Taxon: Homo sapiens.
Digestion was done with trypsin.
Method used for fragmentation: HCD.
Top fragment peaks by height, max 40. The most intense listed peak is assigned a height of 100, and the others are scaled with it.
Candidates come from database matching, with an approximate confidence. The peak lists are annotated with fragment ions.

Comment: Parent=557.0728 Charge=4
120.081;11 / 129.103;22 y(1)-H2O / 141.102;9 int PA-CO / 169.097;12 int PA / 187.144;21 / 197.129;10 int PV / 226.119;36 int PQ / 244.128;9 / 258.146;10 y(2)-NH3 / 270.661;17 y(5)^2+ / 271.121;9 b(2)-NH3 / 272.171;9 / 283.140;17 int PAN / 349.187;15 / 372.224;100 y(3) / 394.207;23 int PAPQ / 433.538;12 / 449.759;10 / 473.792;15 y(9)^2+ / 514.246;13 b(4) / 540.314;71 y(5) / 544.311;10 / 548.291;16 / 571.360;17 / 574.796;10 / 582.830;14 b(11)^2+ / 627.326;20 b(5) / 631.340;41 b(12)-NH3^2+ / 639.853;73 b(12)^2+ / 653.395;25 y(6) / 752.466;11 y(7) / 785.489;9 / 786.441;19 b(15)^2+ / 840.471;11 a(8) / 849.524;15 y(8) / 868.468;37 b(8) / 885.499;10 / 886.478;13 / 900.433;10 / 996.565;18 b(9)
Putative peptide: MRPEIAGLKPANPPVLPAPQK with an M+1 precursor
Chance of being right: 90%
PTMs: none; Formula: C101H170N28O26S; Monoisotopic mass: 2223.2562 Da; Bonds covered: 11 of 20; Protein: Endoplasmic reticulum mannosyl-oligosaccharide 1,2-alpha-mannosidase (MAN1B1, Q9UKM7); Precursor neutral mass: 2224.262 Da (M+1 peak)